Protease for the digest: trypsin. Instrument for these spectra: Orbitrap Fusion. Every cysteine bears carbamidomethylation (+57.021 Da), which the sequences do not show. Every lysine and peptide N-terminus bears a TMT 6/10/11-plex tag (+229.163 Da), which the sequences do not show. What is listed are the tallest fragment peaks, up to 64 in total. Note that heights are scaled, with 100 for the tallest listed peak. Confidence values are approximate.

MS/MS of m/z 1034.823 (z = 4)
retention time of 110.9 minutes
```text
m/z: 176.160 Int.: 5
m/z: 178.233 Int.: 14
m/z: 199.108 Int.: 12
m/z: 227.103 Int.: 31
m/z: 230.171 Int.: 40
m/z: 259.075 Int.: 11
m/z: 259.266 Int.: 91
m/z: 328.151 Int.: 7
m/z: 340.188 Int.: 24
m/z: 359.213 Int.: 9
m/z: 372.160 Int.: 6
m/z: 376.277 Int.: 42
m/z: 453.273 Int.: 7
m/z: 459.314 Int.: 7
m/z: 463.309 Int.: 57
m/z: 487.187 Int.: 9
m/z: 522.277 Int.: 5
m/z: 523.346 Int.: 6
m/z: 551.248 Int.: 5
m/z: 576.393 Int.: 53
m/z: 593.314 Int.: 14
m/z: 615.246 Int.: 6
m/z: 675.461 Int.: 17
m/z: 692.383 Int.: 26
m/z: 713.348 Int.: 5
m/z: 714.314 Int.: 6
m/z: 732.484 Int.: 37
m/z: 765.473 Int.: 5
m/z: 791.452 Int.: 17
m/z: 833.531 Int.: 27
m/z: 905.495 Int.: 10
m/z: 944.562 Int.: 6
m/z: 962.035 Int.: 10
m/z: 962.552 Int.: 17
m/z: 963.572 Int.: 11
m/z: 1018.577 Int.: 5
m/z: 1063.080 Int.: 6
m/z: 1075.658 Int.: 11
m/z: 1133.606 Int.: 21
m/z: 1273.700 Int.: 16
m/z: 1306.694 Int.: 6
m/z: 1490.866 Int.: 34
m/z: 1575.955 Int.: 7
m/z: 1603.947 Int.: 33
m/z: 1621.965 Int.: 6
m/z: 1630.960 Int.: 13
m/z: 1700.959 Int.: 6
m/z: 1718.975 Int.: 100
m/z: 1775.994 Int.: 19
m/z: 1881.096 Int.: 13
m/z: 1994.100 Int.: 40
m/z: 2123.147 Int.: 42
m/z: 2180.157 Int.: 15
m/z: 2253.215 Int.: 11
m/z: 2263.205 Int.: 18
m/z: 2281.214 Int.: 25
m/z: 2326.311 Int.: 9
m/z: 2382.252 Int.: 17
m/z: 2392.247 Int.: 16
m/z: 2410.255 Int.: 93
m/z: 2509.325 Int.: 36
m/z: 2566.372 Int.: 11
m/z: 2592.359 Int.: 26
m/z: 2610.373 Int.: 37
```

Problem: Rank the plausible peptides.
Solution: EYAVVNLDKLNGFAEGTEVTPELLLETGVISK - fairly high

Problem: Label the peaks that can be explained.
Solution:
- y1, 376.277
- y2, 463.309
- y3, 576.393
- y4, 675.461
- y5, 732.484
- y6, 833.531
- y8, 1075.658
- b1, 359.213
- b2, 522.277
- b3, 593.314
- b4, 692.383
- b5, 791.452
- b6, 905.495
- b7, 1018.577
- b8, 1133.606
- b9, 1490.866
- b10, 1603.947
- y7-H2O, 944.562
- b11-NH3, 1700.959
- b17-NH3, 2263.205
- b18-NH3, 2392.247
- b20-NH3, 2592.359
- a10, 1575.955
- internal-TPE, 328.151
- internal-PEL, 340.188
- internal-PELL, 453.273
- tag ion, 230.171

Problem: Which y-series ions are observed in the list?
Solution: y1, y2, y3, y4, y5, y6 and y8.

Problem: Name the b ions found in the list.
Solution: b1, b2, b3, b4, b5, b6, b7, b8, b9 and b10.

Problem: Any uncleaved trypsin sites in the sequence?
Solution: No cut occurred after K9, so the count is 1.

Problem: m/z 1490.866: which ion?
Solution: At m/z 1490.866 the ion is b9, which denotes the first 9 residues (EYAVVNLDK), charge 1+.